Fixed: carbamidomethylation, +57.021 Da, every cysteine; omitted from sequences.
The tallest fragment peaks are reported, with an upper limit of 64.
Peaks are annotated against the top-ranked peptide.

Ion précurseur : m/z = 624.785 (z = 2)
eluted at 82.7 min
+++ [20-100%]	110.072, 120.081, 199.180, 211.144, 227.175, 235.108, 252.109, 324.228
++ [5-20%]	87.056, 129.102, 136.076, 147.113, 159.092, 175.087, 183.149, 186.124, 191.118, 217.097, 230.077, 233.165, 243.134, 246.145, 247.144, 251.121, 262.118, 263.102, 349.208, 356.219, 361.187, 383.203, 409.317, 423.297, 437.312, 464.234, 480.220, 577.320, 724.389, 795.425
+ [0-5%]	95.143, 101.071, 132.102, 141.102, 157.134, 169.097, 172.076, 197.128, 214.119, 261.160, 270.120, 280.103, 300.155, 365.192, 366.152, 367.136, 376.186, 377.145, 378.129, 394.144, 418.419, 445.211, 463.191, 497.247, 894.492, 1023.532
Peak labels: 132.102 is y1 +L; 246.145 is y2 +N; 383.203 is y3 +H; 497.247 is y4 +N; 263.102 is b2 +DF; 378.129 is b3 +D; 365.192 is y3-H2O; 480.220 is y4-NH3; 235.108 is a2; 366.152 is internal-NHN; 377.145 is internal-FDN; 87.056 is Imm-N; 110.072 is Imm-H; 120.081 is Imm-F
First choice: DFDNFINHNL
How sure: probable
Alternatives: none close
Chemical formula: C56H77N15O18
Monoisotopic mass: 1247.5571 Da
Share of listed intensity explained: 37%
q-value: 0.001
From protein: Nucleoporin NIC96 (NIC96, P34077)
Protein positions: 135-144
Protein's organism: Saccharomyces cerevisiae
Termini: one end was not made by the enzyme
Stretches of unproven order: D1-F2, N4-I6

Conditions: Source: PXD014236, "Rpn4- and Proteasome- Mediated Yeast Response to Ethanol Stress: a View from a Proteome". The sample was prepared from Saccharomyces cerevisiae. Baker's yeast strains (wild type, RPN4 deletion, and reduced-proteasome PRE1 promoter mutant) were exposed briefly to ethanol. The proteomes were compared to see how the ubiquitin-proteasome system and Rpn4 shape the ethanol stress response. Recorded for this sample: medium: YPD. Proteins were digested with trypsin. Spectra were acquired on Q Exactive HF.